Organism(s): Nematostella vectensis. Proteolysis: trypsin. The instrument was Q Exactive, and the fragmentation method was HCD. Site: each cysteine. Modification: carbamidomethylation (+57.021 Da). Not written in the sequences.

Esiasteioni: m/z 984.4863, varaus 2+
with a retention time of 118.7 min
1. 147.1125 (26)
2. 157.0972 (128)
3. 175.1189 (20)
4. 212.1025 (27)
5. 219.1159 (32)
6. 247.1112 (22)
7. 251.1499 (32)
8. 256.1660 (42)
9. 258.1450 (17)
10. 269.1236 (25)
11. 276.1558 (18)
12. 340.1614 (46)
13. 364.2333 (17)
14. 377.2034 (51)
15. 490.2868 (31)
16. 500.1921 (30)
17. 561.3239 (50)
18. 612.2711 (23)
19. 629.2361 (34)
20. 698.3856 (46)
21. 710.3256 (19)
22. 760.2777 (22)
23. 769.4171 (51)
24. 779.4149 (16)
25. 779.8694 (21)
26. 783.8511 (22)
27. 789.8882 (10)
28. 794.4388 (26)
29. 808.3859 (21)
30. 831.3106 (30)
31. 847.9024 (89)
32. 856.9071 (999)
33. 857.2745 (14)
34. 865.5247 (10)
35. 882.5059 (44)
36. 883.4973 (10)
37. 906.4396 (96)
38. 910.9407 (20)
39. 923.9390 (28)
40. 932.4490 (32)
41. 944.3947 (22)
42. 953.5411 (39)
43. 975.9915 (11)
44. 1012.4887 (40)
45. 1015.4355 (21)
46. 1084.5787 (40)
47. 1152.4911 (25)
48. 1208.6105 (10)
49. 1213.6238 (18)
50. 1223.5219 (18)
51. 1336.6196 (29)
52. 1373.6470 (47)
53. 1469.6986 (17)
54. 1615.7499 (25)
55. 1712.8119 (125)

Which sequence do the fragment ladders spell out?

The uncharged mass of the precursor at m/z 984.4863 (2+) is 1966.958 Da.

y-ion series, C-terminus onward, starting at 19.018 (water plus a proton):
y1 147.1125: +128.0947 = K
y2 276.1558: +129.0433 = E
y3 377.2034: +101.0476 = T
y4 490.2868: +113.0834 = L/I
y5 561.3239: +71.0371 = A
y6 698.3856: +137.0617 = H
y7 769.4171: +71.0315 = A
y8 882.5059: +113.0888 = L/I
y9 953.5411: +71.0352 = A
y10 1084.5787: +131.0376 = M
y11 1213.6238: +129.0451 = E
y12 1373.6470: +160.0232 = C(+57.02)
y(n) 1615.7499: +242.1029 = a mass that would fit N + Q
y(n) 1712.8119: +97.0620 = P
The gap from the last y ion to the whole peptide (MH+) is 255.15, which corresponds to a mass that would fit R + V

b-ion ladder, read starting at the N-terminus, from a single proton (1.007):
b(n) 157.0972: +156.0899 = a mass that would fit R, or G + V
b(n) 256.1660: +99.0688 = V
b(n) 1015.4355: +759.2695 = a gap, left open

Putting the steps together: [156.0899]VP[242.1029]CEMALAHALTEK. This is not a full sequence. Read L as L or I.

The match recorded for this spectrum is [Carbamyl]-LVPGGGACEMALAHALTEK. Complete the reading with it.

[Carbamyl]-L accounts for the 156.0899 gap (calc. 156.090).
GGGA accounts for the 242.1029 gap (calc. 242.102).
The peptide's calculated mass is 1966.960 Da.

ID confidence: high
Identified fragments:
147.1125: y1+
157.0972: b1+
212.1025: int. PGG
256.1660: b2+
258.1450: y2-H2O+
269.1236: int. PGGG
276.1558: y2+
340.1614: int. PGGGA
377.2034: y3+
490.2868: y4+
500.1921: int. PGGGAC
561.3239: y5+
698.3856: y6+
769.4171: y7+
779.8694: y15++
808.3859: y16++
847.9024: y17-H2O++
856.9071: y17++
882.5059: y8+
906.4396: y18++
953.5411: y9+
1015.4355: b10+
1084.5787: y10+
1213.6238: y11+
1373.6470: y12+
1615.7499: y16+
1712.8119: y17+